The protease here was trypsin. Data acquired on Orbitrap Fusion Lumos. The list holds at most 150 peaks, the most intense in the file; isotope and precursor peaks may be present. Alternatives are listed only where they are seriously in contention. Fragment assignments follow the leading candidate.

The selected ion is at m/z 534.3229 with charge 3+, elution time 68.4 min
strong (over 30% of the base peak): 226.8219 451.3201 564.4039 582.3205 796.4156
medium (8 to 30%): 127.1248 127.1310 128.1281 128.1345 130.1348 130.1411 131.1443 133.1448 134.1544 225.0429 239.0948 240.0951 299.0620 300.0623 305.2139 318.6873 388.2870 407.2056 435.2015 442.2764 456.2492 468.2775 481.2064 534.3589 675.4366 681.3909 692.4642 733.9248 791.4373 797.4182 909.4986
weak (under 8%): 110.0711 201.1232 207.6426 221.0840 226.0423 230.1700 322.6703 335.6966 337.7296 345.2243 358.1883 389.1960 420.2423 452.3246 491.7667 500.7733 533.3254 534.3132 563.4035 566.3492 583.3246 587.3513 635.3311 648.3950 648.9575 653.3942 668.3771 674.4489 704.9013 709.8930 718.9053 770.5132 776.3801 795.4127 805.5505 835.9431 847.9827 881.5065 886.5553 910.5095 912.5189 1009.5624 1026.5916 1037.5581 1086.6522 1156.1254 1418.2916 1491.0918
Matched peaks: 796.42 is b4, 451.32 is y1, 582.32 is b2, 564.40 is y2, 128.13 is reporter ion, 468.28 is b1, 131.14 is reporter ion, 127.12 is reporter ion, 305.21 is intact tag, 130.13 is reporter ion, 134.15 is reporter ion, 127.13 is reporter ion, 128.13 is reporter ion, 681.39 is b3, 797.42 is b4 isotope, 130.14 is reporter ion, 133.14 is reporter ion, 675.44 is y3-NH3, 909.50 is b5, 692.46 is y3, 583.32 is b2 isotope, 452.32 is y1 isotope, 1037.56 is b6, 653.39 is a3, 674.45 is y3-H2O, 910.51 is b5 isotope, 881.51 is a5, 805.55 is y4, 1009.56 is a6
Peptide: (tmtpro)-YNVDIQIK(tmtpro)
Confidence: 99%
Other possibilities: n/a
PTMs: a TMTpro tag on the N-terminus and a TMTpro tag on K8 | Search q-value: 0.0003 | Observed mass: 1599.947 Da | Order not fixed by the main ion series: none